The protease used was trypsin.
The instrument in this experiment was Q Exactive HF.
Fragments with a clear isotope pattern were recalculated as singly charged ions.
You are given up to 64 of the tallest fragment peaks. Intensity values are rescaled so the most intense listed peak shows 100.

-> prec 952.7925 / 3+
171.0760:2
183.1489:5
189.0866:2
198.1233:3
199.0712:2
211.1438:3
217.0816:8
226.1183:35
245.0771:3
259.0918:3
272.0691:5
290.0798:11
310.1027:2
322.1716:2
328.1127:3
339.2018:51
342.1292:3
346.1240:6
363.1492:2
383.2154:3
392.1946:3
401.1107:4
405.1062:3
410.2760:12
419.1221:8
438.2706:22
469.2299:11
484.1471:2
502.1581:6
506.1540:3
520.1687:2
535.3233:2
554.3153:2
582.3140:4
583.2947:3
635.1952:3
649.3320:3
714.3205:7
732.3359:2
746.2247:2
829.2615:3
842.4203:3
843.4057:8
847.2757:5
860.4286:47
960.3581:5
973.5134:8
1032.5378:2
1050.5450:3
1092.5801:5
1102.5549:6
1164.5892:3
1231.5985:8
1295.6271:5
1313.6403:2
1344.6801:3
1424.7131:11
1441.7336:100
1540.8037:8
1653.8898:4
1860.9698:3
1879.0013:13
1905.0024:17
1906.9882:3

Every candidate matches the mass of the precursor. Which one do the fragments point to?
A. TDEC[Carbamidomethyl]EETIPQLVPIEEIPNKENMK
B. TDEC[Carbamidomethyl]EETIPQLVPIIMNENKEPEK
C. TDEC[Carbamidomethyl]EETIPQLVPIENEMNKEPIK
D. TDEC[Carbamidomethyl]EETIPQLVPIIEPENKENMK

It's A: TDEC[Carbamidomethyl]EETIPQLVPIEEIPNKENMK. Match counts for b and y ions: 15 for A, 10 for B, 11 for C and 12 for D.

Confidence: confident
Ion assignments:
392.19,y3
649.33,y5
860.43,y7
973.51,y8
1102.55,y9
1231.60,y10
1344.68,y11
1441.73,y12
1540.80,y13
1653.89,y14
1879.00,y16
217.08,b2
346.12,b3
506.15,b4
635.20,b5
842.42,y7-H2O
843.41,y7-NH3
1424.71,y12-NH3
199.07,b2-H2O
328.11,b3-H2O
746.22,b6-H2O
847.28,b7-H2O
960.36,b8-H2O
189.09,a2
183.15,internal IP-CO
198.12,internal PQ-CO
211.14,internal IP
226.12,internal PQ
245.08,internal DE
259.09,internal EE
272.07,internal EC[Carbamidomethyl]-H2O
290.08,internal EC[Carbamidomethyl]
339.20,internal IPQ
401.11,internal EC[Carbamidomethyl]E-H2O
405.11,internal DEC[Carbamidomethyl]
419.12,internal EC[Carbamidomethyl]E
438.27,internal PQLV
469.23,internal PIEE
520.17,internal C[Carbamidomethyl]EET
535.32,internal PQLVP
582.31,internal PIEEI
714.32,internal PNKENM